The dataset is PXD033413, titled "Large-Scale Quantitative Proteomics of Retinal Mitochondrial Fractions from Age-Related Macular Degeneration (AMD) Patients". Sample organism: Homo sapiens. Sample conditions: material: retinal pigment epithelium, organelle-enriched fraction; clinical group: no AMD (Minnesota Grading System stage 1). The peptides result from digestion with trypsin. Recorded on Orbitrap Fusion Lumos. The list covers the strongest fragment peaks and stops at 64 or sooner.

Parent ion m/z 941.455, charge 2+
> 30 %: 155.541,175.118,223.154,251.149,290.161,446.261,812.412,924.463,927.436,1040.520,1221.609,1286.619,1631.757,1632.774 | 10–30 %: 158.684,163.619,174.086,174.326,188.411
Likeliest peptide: HLTIMMDIDGKHEWR
Conf.: 90%
Mods: none
Formula: C82H128N24O23S2
Matched intensity: 50%
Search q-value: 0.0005
Protein match: VIP36-like protein (LMAN2L, Q9H0V9)
Species: Homo sapiens
Neutral mass: 1880.895 Da
Order taken from the database: H1-L2, T3-D7, G10-W14
Identified fragments: 223.154: a2; 251.149: b2; 175.118: y1; 812.412: y6; 1631.757: y13; 927.436: y7; 1040.520: y8